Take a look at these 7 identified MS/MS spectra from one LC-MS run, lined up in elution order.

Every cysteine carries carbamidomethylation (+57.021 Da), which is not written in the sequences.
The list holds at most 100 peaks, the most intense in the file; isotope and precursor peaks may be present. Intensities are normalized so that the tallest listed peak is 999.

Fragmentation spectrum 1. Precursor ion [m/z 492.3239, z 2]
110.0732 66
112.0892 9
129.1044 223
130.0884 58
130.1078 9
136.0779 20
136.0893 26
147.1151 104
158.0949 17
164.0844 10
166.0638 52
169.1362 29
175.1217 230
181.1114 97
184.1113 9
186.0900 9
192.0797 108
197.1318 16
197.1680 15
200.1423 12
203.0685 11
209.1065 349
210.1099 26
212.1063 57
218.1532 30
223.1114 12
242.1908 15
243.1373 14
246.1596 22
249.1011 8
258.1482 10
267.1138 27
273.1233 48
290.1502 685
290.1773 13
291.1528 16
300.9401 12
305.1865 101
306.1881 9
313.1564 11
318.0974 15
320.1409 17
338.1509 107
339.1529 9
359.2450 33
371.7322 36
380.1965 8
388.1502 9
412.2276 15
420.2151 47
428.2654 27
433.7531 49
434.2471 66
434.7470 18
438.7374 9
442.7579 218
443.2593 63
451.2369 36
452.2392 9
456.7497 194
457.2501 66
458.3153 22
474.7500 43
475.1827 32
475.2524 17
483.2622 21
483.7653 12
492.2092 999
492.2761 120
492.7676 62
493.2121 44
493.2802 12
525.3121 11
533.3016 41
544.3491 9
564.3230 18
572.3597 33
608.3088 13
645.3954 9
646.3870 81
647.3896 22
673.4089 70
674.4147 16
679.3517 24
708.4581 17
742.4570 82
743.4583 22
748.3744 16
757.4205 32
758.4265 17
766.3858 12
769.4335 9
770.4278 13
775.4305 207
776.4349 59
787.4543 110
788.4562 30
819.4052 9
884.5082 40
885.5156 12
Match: KIPTAAALAK
Conf.: 0.90
Ions assigned: 147.12 y1, 218.15 y2, 544.35 y6, 645.40 y7, 742.46 y8, 371.73 y8^2, 242.19 b2, 129.10 y1-H2O, 130.09 y1-NH3, 200.14 y2-H2O, 130.11 y1-H2O isotope, 743.46 y8 isotope

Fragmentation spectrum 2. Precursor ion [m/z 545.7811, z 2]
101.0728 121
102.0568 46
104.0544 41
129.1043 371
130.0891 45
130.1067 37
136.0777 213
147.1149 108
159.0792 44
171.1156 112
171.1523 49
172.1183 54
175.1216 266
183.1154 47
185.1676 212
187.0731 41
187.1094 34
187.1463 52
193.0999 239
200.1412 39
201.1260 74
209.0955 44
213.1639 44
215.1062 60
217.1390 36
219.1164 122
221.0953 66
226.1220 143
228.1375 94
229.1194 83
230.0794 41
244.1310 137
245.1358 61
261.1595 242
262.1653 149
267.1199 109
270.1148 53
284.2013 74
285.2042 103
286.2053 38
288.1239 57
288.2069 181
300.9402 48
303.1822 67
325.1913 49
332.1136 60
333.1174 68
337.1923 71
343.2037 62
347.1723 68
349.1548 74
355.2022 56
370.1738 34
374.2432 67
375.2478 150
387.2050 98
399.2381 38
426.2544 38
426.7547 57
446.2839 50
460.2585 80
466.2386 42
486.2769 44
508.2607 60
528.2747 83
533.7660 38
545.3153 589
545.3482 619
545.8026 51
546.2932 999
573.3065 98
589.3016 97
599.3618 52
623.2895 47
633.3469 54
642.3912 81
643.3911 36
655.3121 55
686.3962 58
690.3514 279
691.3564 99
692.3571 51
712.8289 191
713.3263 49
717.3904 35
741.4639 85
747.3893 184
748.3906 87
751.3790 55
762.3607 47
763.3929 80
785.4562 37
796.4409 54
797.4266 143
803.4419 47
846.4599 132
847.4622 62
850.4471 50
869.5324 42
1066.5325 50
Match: EGTITEIGDR
Conf.: 0.90
Ions assigned: 175.12 y1, 347.17 y3, 460.26 y4, 589.30 y5, 690.35 y6, 803.44 y7, 187.07 b2, 288.12 b3, 270.11 b3-H2O, 102.06 a1, 159.08 a2, 691.36 y6 isotope, 692.36 y6 2nd isotope

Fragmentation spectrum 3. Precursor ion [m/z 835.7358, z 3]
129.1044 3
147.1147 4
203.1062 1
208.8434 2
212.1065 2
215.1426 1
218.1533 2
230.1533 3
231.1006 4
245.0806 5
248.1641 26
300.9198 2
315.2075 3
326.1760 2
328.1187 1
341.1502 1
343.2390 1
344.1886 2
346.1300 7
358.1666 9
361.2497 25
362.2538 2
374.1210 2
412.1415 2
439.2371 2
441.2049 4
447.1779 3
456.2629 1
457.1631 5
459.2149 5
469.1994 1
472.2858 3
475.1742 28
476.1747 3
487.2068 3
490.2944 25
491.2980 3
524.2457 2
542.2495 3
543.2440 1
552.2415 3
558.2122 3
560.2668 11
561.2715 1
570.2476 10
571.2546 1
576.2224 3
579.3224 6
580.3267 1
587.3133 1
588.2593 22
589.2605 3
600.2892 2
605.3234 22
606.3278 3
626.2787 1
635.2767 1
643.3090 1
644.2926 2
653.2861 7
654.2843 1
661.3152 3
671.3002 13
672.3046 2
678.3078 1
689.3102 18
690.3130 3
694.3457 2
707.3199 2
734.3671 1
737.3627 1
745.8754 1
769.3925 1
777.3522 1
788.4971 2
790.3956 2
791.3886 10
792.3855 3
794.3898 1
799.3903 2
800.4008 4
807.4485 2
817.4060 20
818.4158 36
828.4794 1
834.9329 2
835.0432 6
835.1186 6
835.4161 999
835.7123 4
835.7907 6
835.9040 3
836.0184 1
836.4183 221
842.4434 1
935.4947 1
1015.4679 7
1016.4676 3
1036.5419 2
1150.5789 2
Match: KAAANPTDMDPNENTQIDPTYAK
Conf.: 0.90
Ions assigned: 147.11 y1, 218.15 y2, 579.32 y5, 694.35 y6, 935.49 y8, 1036.54 y9, 1150.58 y10, 745.88 y13^2, 456.26 b5, 769.39 b8, 1015.47 b10, 678.31 b13^2, 129.10 y1-H2O, 790.40 y7-NH3, 737.36 y13-NH3^2, 794.39 y14-H2O^2, 439.24 b5-NH3, 777.35 b15-NH3^2, 580.33 y5 isotope, 1016.47 b10 isotope

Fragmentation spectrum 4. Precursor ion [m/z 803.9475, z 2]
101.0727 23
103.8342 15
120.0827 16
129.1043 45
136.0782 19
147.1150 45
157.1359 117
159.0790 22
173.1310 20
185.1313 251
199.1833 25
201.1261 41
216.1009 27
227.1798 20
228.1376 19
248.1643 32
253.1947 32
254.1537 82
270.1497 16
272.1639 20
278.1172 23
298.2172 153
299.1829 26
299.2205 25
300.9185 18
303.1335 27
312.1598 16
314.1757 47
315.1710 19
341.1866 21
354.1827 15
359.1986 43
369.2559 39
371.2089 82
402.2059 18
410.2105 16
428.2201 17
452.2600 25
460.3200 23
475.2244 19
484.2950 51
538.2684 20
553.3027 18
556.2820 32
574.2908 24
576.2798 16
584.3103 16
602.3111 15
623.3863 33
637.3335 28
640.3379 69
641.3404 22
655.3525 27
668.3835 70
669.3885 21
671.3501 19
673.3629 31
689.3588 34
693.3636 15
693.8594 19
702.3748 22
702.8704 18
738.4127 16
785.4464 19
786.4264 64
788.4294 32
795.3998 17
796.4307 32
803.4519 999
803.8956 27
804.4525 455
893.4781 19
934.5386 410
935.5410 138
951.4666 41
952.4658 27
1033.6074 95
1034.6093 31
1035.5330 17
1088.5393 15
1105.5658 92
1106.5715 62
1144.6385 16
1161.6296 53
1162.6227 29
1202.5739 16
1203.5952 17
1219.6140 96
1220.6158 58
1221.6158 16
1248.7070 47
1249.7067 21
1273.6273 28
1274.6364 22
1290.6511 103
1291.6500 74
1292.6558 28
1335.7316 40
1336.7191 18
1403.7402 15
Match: ASLSSQVPVDYTLVK
Conf.: 0.99
Ions assigned: 147.12 y1, 460.32 y4, 623.39 y5, 738.41 y6, 934.54 y8, 1033.61 y9, 1248.71 y11, 1335.73 y12, 159.08 b2, 272.16 b3, 359.20 b4, 574.29 b6, 673.36 b7, 129.10 y1-H2O, 1144.64 y10-NH3, 254.15 b3-H2O, 341.19 b4-H2O, 428.22 b5-H2O, 556.28 b6-H2O, 655.35 b7-H2O, 303.13 int. SSQ, 312.16 int. PVD, 315.17 int. SQV, 402.21 int. SSQV, 475.22 int. PVDY, 689.36 int. PVDYTL, 101.07 imm. Q, 136.08 imm. Y, 935.54 y8 isotope, 1034.61 y9 isotope, 1249.71 y11 isotope

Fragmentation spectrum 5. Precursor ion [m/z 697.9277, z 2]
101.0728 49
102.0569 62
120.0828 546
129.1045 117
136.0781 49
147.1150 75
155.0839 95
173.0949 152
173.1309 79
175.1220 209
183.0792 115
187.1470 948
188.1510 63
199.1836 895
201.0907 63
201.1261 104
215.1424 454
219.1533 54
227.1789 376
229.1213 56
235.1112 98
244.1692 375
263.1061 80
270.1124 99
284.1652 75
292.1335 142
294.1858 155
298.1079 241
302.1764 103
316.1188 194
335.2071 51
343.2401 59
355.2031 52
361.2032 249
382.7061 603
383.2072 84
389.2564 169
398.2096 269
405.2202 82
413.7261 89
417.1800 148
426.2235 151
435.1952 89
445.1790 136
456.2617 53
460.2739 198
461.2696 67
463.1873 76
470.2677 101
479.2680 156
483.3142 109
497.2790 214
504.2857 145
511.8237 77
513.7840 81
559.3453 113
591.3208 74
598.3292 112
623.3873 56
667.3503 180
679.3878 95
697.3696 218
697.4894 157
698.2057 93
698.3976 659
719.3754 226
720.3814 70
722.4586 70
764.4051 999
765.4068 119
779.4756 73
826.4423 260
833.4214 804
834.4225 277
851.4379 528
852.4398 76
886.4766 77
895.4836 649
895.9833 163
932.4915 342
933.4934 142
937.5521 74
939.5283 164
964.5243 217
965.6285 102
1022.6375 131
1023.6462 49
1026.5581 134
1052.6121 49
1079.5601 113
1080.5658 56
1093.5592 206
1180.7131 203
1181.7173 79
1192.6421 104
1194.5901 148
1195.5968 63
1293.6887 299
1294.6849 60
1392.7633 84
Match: TISAGPGEIILVPK
Conf.: 0.99
Ions assigned: 147.12 y1, 244.17 y2, 343.24 y3, 483.31 y9^2, 1022.64 y10, 511.82 y10^2, 1180.71 y12, 215.14 b2, 302.18 b3, 826.44 b9, 939.53 b10, 1052.61 b11, 129.10 y1-H2O, 284.17 b3-H2O, 355.20 b4-H2O, 187.15 a2, 102.06 imm. E, 188.15 a2 isotope, 1023.65 y10 isotope, 1181.72 y12 isotope
Probably co-isolated: EADFVNCVVWR, charge 2, m/z 697.84; its peaks: 175.12 y1, 201.09 b2, 316.12 b3, 361.20 y2, 460.27 y3, 463.19 b4, 559.35 y4, 719.38 y5, 833.42 y6, 932.49 y7, 1079.56 y8, 1194.59 y9

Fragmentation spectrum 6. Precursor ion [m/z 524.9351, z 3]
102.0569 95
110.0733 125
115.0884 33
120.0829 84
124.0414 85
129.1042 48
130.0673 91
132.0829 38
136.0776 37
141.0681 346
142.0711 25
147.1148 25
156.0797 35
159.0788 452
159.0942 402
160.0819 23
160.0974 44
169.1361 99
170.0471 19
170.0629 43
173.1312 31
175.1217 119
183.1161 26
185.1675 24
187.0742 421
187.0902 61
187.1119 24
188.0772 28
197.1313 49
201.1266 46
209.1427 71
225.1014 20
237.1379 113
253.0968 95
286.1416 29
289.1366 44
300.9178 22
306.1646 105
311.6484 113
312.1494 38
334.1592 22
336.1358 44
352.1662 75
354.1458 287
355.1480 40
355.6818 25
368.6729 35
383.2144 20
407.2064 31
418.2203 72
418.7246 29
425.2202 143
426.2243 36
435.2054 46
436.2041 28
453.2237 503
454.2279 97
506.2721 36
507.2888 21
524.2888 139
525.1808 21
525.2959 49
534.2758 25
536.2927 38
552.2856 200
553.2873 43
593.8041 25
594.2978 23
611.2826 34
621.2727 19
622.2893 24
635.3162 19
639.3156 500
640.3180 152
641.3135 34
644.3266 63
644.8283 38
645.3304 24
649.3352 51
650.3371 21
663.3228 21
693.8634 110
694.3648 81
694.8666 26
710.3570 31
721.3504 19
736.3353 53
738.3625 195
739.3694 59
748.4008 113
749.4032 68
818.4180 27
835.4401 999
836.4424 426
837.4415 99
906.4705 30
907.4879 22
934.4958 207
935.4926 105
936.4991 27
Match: GEVTDHVPVWFMR
Conf.: 0.99
Ions assigned: 175.12 y1, 306.16 y2, 639.32 y4, 835.44 y6, 418.22 y6^2, 934.50 y7, 536.29 y8^2, 593.80 y9^2, 644.33 y10^2, 693.86 y11^2, 187.07 b2, 286.14 b3, 738.36 b7, 289.14 y2-NH3, 622.29 y4-NH3, 311.65 y4-NH3^2, 721.35 y5-NH3, 818.42 y6-NH3, 635.32 y10-H2O^2, 621.27 b6-H2O, 159.08 a2, 710.36 a7, 169.14 int. VP-CO, 173.13 int. VT-CO, 183.12 int. VT-H2O, 197.13 int. VP, 201.13 int. VT, 209.14 int. HV-CO, 225.10 int. DH-CO, 237.14 int. HV, 253.10 int. DH, 334.16 int. WF, 336.14 int. TDH-H2O, 352.17 int. DHV, 354.15 int. TDH, 383.21 int. PVW, 102.06 imm. E, 110.07 imm. H, 120.08 imm. F, 159.09 imm. W, 160.08 a2 isotope, 160.10 imm. W isotope, 188.08 b2 isotope, 312.15 y4-NH3^2 isotope, 355.15 int. TDH isotope, 418.72 y6^2 isotope, 640.32 y4 isotope, 644.83 y10^2 isotope, 645.33 y10^2 2nd isotope, 694.36 y11^2 isotope, 694.87 y11^2 2nd isotope, 739.37 b7 isotope, 836.44 y6 isotope, 837.44 y6 2nd isotope, 935.49 y7 isotope, 936.50 y7 2nd isotope

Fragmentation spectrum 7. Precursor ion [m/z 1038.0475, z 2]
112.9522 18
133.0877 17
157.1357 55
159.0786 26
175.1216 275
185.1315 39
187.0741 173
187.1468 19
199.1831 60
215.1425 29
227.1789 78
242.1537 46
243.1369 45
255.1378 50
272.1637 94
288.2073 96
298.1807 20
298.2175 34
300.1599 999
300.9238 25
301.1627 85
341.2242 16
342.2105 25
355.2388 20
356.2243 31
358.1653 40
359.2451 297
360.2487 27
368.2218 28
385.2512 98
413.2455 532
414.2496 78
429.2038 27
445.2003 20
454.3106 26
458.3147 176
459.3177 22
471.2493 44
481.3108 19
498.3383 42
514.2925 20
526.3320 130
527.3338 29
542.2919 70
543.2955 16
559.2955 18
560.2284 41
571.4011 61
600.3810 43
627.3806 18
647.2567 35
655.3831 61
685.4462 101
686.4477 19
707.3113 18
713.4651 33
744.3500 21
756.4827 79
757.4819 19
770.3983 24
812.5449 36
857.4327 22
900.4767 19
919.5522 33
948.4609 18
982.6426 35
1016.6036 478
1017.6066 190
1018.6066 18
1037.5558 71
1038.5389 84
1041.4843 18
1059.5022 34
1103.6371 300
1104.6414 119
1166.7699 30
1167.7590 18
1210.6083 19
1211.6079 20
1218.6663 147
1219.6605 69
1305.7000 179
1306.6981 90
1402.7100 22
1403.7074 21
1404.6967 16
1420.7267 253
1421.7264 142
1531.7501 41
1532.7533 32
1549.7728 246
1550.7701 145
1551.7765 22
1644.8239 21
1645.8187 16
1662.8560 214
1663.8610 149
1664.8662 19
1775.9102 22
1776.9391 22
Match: DALILEDSDSPYANIVAIR
Conf.: 0.90
Ions assigned: 175.12 y1, 288.21 y2, 359.25 y3, 458.31 y4, 571.40 y5, 685.45 y6, 756.48 y7, 919.55 y8, 1016.60 y9, 1103.64 y10, 1218.67 y11, 1305.70 y12, 1420.73 y13, 1549.77 y14, 1662.86 y15, 187.07 b2, 300.16 b3, 413.25 b4, 526.33 b5, 770.40 b7, 857.43 b8, 1059.50 b10, 1402.71 y13-H2O, 1531.75 y14-H2O, 1041.48 b10-H2O, 159.08 a2, 272.16 a3, 385.25 a4, 498.34 a5, 157.14 int. AL-CO, 185.13 int. AL, 199.18 int. LI-CO, 215.14 int. LE-CO, 227.18 int. LI, 243.14 int. LE, 298.22 int. ALI, 356.22 int. ILE, 358.17 int. LED, 445.20 int. LEDS, 471.25 int. ILED, 559.30 int. PYANI, 301.16 b3 isotope, 360.25 y3 isotope, 414.25 b4 isotope, 459.32 y4 isotope, 527.33 b5 isotope, 686.45 y6 isotope, 757.48 y7 isotope, 1017.61 y9 isotope, 1018.61 y9 2nd isotope, 1104.64 y10 isotope, 1219.66 y11 isotope, 1306.70 y12 isotope, 1403.71 y13-H2O isotope, 1421.73 y13 isotope, 1532.75 y14-H2O isotope, 1550.77 y14 isotope, 1551.78 y14 2nd isotope, 1663.86 y15 isotope, 1664.87 y15 2nd isotope

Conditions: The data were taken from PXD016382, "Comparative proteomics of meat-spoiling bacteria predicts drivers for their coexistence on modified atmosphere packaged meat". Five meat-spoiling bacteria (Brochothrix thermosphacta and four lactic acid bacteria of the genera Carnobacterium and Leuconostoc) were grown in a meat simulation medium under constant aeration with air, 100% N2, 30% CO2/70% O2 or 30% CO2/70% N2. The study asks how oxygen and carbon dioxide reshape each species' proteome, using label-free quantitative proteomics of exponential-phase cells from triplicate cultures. Experimental condition: material: bacterial cells; medium: meat simulation medium; time: exponential growth phase. Protease used: trypsin. Fragmentation: HCD; instrument: Q Exactive HF-X.